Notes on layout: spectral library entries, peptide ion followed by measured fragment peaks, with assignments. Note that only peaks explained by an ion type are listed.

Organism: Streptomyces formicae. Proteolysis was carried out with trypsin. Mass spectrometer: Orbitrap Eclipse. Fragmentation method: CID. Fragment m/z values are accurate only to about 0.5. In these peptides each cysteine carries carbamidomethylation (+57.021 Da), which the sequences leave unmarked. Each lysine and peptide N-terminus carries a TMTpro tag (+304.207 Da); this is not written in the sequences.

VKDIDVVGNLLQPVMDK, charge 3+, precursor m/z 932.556
451.26 (1439) (y1) | 476.28 (420) (b3(2+)) | 566.28 (575) (y2) | 639.89 (905) (b6(2+)) | 689.89 (1876) (b7(2+)) | 697.37 (1288) (y3) | 774.93 (1584) (b9(2+)) | 779.38 (749) (y4-NH3) | 796.37 (361) (y4) | 831.48 (3310) (b10(2+))
888.04 (4608) (b11(2+)) | 893.48 (9999) (y5) | 894.43 (3890) (y5 M+1) | 951.56 (618) (b3) | 952.52 (5791) (b12(2+)) | 1003.57 (438) (y6-H2O) | 1004.50 (1107) (y6-NH3) | 1005.48 (640) (y6-NH3 M+1) | 1021.44 (1572) (y6) | 1134.58 (1671) (y7)
1135.54 (1047) (y7 M+1) | 1173.16 (796) (b16(2+)) | 1179.77 (411) (b5) | 1278.71 (1091) (b6) | 1377.75 (682) (b7) | 1378.80 (617) (b7 M+1)
Estimated confidence: 99%

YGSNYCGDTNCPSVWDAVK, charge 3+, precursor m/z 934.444
451.29 (9999) (y1) | 452.21 (929) (y1 M+1) | 468.29 (1222) (b1) | 550.39 (3527) (y2) | 551.35 (486) (y2 M+1) | 603.83 (1145) (y8(2+)) | 621.43 (2174) (y3) | 622.38 (489) (y3 M+1) | 661.86 (513) (b9(2+)) | 683.26 (1074) (y9(2+))
726.45 (734) (b4) | 736.49 (4223) (y4) | 737.48 (770) (y4 M+1) | 740.34 (587) (y10(2+)) | 789.83 (964) (b11-H2O(2+)) | 798.77 (8612) (b11(2+)) | 877.07 (1119) (y13(2+)) | 889.49 (2154) (b5) | 890.47 (538) (b5 M+1) | 890.94 (372) (b13(2+))
904.50 (615) (y5-H2O) | 922.52 (8295) (y5) | 923.48 (1847) (y5 M+1) | 1024.44 (484) (b15-H2O(2+)) | 1033.41 (2761) (b15(2+)) | 1049.47 (1579) (b6) | 1050.36 (502) (b6 M+1) | 1081.91 (658) (b16-H2O(2+)) | 1090.96 (719) (b16(2+)) | 1117.44 (751) (b17-H2O(2+))
1126.43 (5200) (b17(2+)) | 1167.93 (1335) (y18(2+)) | 1176.46 (8451) (b18(2+)) | 1205.64 (4243) (y8) | 1206.71 (1719) (y8 M+1) | 1221.49 (1328) (b8) | 1222.41 (425) (b8 M+1) | 1322.52 (1053) (b9) | 1323.43 (349) (b9 M+1) | 1365.70 (446) (y9)
1436.57 (3427) (b10) | 1437.48 (1039) (b10 M+1) | 1596.61 (4636) (b11) | 1597.61 (2844) (b11 M+1) | 1879.73 (991) (b14) | 1880.66 (620) (b14 M+1)
Estimated confidence: 99%